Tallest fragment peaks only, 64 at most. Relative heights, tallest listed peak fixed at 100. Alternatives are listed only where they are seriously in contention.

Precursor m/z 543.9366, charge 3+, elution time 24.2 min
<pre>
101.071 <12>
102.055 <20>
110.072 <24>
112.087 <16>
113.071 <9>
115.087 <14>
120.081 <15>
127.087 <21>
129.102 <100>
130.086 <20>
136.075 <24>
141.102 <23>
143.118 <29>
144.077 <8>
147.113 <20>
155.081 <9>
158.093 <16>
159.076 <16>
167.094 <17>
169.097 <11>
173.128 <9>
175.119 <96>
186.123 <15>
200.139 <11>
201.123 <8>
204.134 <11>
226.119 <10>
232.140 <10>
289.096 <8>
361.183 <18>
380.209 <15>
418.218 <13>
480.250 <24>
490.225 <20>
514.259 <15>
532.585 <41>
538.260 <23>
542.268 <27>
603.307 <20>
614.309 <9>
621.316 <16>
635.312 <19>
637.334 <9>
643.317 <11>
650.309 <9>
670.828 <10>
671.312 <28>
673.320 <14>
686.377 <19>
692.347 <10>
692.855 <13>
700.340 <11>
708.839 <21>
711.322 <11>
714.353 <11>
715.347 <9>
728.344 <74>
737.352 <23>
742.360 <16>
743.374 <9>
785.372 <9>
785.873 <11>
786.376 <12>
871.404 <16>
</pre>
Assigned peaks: 101.07: imm Q | 102.06: imm E | 112.09: imm R-NH3 | 158.09: y(1)-NH3 | 175.12: y(1) | 361.18: y(3) | 380.21: y(6)^2 | 480.25: y(8)^2 | 490.23: y(4) | 538.26: precursor-NH3^3 | 542.27: b(4) | 603.31: y(5) | 635.31: b(10)^2 | 643.32: a(5) | 670.83: b(11)^2 | 671.31: b(5) | 673.32: y(11)^2 | 708.84: y(12)^2 | 728.34: b(12)^2
Candidate peptides:
- [+57.0215]-RAQEEAERLEADR: 0.45
- RAQE[+57.0215]EAERLEADR: 0.20
Precursor neutral mass: 1628.788 Da

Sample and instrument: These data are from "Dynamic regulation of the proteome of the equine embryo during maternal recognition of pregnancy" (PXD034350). Sample origin: Equus caballus. Conditions of this sample: material: embryo (conceptus). Protease for the digest: trypsin. These are HCD spectra acquired on Q Exactive HF.